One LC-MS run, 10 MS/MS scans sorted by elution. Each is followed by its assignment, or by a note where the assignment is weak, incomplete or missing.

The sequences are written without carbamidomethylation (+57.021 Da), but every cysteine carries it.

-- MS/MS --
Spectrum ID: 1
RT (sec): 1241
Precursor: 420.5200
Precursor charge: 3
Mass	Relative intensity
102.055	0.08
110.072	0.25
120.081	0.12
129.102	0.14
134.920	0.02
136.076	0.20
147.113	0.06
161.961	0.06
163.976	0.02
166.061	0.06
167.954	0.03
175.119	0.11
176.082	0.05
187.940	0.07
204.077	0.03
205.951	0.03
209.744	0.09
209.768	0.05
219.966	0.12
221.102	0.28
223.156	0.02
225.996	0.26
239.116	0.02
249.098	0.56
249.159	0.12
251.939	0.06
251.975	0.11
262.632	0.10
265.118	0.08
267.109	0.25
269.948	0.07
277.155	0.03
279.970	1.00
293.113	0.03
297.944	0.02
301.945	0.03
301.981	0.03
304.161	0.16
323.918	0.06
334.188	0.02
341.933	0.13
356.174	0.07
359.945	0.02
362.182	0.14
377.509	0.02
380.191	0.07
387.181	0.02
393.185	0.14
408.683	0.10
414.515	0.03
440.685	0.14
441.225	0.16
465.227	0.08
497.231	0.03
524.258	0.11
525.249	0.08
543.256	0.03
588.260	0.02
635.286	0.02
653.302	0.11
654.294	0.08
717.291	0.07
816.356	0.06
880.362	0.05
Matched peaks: y1 +R at 175.119, y2 +E at 304.161, y3 +H at 441.225, y4 +M(+15.99) at 588.260, y5 +E at 717.291, y6 +Y at 880.362, y6^2 at 440.685, y7^2 +I at 497.231, y8^3 +H at 377.509, b2 +EH at 267.109, b3 +I at 380.191, b4 +Y at 543.256, y4-CH4SO at 524.258, y5-CH4SO at 653.302, y6-CH4SO^2 at 408.683, y7-CH4SO^2 at 465.227, b2-H2O at 249.098, b3-H2O at 362.182, b4-H2O at 525.249, b5-H2O at 654.294, a1 at 102.055, a2 at 239.116, precursor-H2O^3 at 414.515, imm H at 110.072, imm Y at 136.076
Proposed peptides:
* EHIYEM(+15.99)HER 99%
Precursor mass error: -1.5 ppm; Protein match: (thale cress) hypothetical protein (AXX17_At1g61270, A0A178W1I8); Residues: 28-36; Measured neutral mass: 1258.538 Da

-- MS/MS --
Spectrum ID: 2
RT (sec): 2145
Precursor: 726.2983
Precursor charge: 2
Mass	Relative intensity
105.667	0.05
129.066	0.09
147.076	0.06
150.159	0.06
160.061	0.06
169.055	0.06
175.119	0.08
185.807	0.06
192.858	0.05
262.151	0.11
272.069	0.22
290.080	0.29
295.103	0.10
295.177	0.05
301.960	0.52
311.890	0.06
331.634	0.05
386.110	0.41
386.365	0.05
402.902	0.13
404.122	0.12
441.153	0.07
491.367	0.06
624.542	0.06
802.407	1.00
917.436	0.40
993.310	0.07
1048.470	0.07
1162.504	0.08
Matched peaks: y1 +R at 175.119, y2 +S at 262.151, y7 at 802.407, y8 +D at 917.436, y9 +M at 1048.470, y10 +N at 1162.504, b2 +EC at 290.080, b3 +N at 404.122, b2-H2O at 272.069, b3-H2O at 386.110
Proposed peptides:
* ECNMDPNETVSR 99%
Precursor mass error: +0.3 ppm; Measured neutral mass: 1450.582 Da

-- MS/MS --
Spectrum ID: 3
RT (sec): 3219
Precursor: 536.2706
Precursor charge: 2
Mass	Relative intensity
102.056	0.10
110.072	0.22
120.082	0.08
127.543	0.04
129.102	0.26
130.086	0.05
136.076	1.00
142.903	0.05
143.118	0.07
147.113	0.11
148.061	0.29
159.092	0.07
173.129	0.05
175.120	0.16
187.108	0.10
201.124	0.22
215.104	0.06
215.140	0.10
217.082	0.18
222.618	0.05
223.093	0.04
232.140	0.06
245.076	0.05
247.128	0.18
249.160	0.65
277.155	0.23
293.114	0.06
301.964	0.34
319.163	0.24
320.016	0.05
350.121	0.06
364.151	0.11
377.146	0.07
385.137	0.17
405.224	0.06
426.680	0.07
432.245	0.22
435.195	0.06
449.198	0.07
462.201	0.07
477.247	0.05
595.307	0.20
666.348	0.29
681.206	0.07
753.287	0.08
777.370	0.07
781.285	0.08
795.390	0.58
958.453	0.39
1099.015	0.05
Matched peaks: y1 +K at 147.113, y3 +GD at 319.163, y4 +I at 432.245, y5 +Y at 595.307, y6 +A at 666.348, y7 +E at 795.390, y8 +Y at 958.453, b2 +IY at 277.155, y1-H2O at 129.102, y1-NH3 at 130.086, y7-H2O at 777.370, a2 at 249.160, internal-YE at 293.114, internal-YEA at 364.151, imm E at 102.056, imm Y at 136.076
Proposed peptides:
* IYEAYIGDK 99%
Precursor mass error: -1.7 ppm; Measured neutral mass: 1070.527 Da

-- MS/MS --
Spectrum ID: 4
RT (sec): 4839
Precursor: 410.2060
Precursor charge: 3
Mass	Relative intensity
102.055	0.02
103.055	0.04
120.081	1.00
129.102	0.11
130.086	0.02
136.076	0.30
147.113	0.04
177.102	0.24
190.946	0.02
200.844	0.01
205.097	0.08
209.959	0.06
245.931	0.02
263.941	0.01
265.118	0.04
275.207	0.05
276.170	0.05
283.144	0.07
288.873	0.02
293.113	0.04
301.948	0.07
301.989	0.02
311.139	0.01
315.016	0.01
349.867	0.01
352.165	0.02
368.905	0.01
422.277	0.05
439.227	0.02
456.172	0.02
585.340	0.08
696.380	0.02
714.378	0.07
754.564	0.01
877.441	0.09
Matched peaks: y1 +K at 147.113, y2 +K at 275.207, y3 +F at 422.277, y4 +Y at 585.340, y5 +E at 714.378, y6 +Y at 877.441, y6^2 at 439.227, b2 +FG at 205.097, b3 +F at 352.165, y1-H2O at 129.102, y1-NH3 at 130.086, y5-H2O at 696.380, a2 at 177.102, internal-YE-CO at 265.118, internal-FK at 276.170, internal-FY-CO at 283.144, internal-YE at 293.113, internal-FY at 311.139, imm E at 102.055, imm F at 120.081, imm Y at 136.076
Proposed peptides:
* FGFYEYFKK 99%
Precursor mass error: -0.2 ppm; Protein match: Mitochondrial phosphate carrier protein 3, mitochondrial (MPT3, Q9FMU6); Residues: 151-159; Measured neutral mass: 1227.596 Da

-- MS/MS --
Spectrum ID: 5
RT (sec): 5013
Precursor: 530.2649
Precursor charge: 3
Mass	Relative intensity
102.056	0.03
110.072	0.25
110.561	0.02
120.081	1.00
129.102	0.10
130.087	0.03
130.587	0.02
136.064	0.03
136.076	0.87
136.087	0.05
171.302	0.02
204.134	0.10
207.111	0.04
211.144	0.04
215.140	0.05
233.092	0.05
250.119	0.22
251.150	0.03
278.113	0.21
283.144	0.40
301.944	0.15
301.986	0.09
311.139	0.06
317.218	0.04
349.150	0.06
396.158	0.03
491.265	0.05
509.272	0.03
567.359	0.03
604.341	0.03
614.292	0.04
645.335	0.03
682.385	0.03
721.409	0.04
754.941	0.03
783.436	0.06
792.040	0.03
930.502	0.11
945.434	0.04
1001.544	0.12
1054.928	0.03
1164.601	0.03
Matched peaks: y2 +GK at 204.134, y3 +L at 317.218, y5 +HI at 567.359, y6 +D at 682.385, y7 +T at 783.436, y8 +F at 930.502, y9 +A at 1001.544, y10 +Y at 1164.601, b2 +FY at 311.139, y1-H2O at 129.102, y1-NH3 at 130.087, a2 at 283.144, internal-YN-CO at 250.119, internal-HI at 251.150, internal-YN at 278.113, internal-NYA at 349.150, imm H at 110.072, imm F at 120.081, imm Y at 136.076
Proposed peptides:
* FYNYAFTDHILGK 99%
Precursor mass error: +0.4 ppm; Measured neutral mass: 1587.773 Da

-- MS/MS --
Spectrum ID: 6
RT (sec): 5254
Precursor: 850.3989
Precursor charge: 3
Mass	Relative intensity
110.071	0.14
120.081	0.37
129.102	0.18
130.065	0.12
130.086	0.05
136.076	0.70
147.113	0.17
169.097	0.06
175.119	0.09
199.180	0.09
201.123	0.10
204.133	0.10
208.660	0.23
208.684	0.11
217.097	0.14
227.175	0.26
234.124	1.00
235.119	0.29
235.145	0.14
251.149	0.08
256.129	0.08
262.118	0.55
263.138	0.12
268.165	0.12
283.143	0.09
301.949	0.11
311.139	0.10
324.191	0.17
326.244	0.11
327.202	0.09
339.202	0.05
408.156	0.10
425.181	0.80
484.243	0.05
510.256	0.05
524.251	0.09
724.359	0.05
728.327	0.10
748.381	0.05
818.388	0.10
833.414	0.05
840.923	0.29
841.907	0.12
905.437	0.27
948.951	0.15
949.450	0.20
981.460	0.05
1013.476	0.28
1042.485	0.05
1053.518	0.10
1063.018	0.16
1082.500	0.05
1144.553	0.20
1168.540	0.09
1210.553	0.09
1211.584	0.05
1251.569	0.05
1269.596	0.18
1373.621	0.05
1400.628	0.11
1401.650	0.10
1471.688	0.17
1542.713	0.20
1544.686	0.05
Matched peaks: y1 +K at 147.113, y5 at 724.359, y8 +TEV at 1053.518, y9 +D at 1168.540, y10 +T at 1269.596, y11 +M at 1400.628, y12 +A at 1471.688, y13 +A at 1542.713, y16^2 +PAV at 905.437, y17^2 +S at 948.951, y18^2 +E at 1013.476, y19^2 +V at 1063.018, y20^2 +Y at 1144.553, b2 +NF at 262.118, b3 +Y at 425.181, b4 +V at 524.251, y1-H2O at 129.102, y1-NH3 at 130.086, y10-H2O at 1251.569, b3-NH3 at 408.156, a2 at 234.124, internal-PA at 169.097, internal-YV-CO at 235.145, internal-SPA at 256.129, internal-YV at 263.138, internal-PAV at 268.165, internal-FY-CO at 283.143, internal-FY at 311.139, internal-PAVA at 339.202, imm F at 120.081, imm Y at 136.076, y17^2 iso1 at 949.450
Proposed peptides:
* NFYVESPAVAAMTDTEVEEYRK 99%
Precursor mass error: -1.7 ppm; Protein match: DEAD-box ATP-dependent RNA helicase 20 (RH20, Q9C718); Residues: 62-83; Measured neutral mass: 2548.175 Da

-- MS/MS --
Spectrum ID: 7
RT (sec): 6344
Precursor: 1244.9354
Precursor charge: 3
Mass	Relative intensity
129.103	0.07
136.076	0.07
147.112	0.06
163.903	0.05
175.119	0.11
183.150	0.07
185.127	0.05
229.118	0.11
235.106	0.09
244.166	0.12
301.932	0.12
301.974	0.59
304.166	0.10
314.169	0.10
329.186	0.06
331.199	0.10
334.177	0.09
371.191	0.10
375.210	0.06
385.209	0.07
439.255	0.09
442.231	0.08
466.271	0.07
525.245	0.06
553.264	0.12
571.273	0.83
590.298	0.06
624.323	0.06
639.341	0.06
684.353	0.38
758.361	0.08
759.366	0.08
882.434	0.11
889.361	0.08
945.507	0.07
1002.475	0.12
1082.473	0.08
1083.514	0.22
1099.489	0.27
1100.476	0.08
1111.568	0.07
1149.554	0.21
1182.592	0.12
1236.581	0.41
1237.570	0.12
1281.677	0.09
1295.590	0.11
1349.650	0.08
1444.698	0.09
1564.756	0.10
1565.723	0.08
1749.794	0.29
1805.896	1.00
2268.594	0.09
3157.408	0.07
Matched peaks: y1 +K at 147.112, y2 +P at 244.166, y3 +S at 331.199, y9 at 1002.475, y10 +F at 1149.554, y11 +S at 1236.581, y12 +I at 1349.650, y14 +SQ at 1564.756, b8 at 889.361, b10 +PL at 1099.489, b12 +PV at 1295.590, y1-H2O at 129.103, y3-NH3 at 314.169, b4-H2O^2 at 235.106, b10-NH3 at 1082.473, b29-H2O at 3157.408, imm Y at 136.076
Proposed peptides:
* NEKDDASEPLPVYQQAVNGISQISFGEEENLSPK 90%
Precursor mass error: +1.1 ppm; Measured neutral mass: 3731.784 Da

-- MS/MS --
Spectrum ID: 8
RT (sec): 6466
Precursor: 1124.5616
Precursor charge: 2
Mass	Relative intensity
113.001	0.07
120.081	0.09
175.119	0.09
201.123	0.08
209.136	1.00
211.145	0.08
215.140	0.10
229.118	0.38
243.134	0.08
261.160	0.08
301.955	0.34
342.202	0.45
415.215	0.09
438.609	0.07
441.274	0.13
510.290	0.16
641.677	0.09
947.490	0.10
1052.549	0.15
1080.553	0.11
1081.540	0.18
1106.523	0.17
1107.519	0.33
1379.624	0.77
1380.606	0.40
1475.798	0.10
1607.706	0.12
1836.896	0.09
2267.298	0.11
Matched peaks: y1 +R at 175.119, y12 at 1379.624, y14 +DL at 1607.706, b2 +DL at 229.118, b3 +I at 342.202, b4 +V at 441.274, b5-H2O at 510.290, a2 at 201.123
Proposed peptides:
* DLIVSIDLPEEMSQSSLESR 90%
Precursor mass error: +6.5 ppm; Measured neutral mass: 2247.109 Da

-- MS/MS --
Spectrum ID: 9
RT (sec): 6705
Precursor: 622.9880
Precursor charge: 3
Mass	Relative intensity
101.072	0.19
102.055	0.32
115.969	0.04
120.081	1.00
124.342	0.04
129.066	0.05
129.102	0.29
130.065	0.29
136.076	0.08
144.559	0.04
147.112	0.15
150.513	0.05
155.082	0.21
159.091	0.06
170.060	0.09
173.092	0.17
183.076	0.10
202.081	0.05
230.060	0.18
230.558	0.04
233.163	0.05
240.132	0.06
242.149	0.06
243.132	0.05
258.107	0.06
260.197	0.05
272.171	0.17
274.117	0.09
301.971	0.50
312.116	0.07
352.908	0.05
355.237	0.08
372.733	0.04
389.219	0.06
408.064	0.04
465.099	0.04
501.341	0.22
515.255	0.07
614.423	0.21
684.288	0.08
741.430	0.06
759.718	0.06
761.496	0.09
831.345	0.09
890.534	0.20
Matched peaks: y1 +K at 147.112, y2 +L at 260.197, y4 +QL at 501.341, y5 +I at 614.423, y6 +F at 761.496, y7 +E at 890.534, y1-H2O at 129.102, y6-NH3^2 at 372.733, b2-H2O at 183.076, b3-H2O at 312.116, b6-H2O at 684.288, b7-H2O at 831.345, a1 at 102.055, a2 at 173.092, internal-IQ at 242.149, internal-QE at 258.107, internal-FIQ at 389.219, imm Q at 101.072, imm F at 120.081
Proposed peptides:
* EAEDKEFQEFIQLLK 90%
Precursor mass error: +0.6 ppm; Measured neutral mass: 1865.942 Da

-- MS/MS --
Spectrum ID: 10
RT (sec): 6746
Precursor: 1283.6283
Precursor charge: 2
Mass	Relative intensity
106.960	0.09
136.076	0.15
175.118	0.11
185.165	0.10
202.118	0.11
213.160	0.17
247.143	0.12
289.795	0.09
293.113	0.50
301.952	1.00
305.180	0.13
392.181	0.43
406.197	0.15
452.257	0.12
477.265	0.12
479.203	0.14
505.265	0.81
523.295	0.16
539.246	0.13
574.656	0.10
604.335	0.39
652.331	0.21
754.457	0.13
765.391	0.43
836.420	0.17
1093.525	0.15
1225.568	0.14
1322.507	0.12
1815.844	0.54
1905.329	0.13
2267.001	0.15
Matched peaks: y3 +TGK at 305.180, y4 +F at 452.257, y5 +A at 523.295, y8 +GGQ at 765.391, y9 +A at 836.420, y11 +EQ at 1093.525, y17 at 1815.844, b2 +VL at 213.160, b4 +YE at 505.265, b5 +V at 604.335, y22-NH3^2 at 1225.568, a2 at 185.165, internal-VF at 247.143, internal-YE at 293.113, internal-YEV at 392.181, internal-LYE at 406.197, imm Y at 136.076
Proposed peptides:
* VLYEVFPMSFLM(+15.99)EQAGGQAFTGK 60%
* VLYEVFPM(+15.99)SFLMEQAGGQAFTGK 30%
These differ only in where the modification sits.
Measured neutral mass: 2565.242 Da

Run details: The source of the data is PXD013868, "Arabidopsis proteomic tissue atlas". The sample originates from Arabidopsis thaliana. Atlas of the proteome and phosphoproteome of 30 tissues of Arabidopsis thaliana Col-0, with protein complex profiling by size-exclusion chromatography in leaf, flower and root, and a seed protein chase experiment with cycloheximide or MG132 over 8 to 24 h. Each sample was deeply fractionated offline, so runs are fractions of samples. Experimental condition: strain: Columbia-0; genotype: wild type. Cleavage enzyme: trypsin. Fragment spectra were generated by HCD and measured on Q Exactive HF.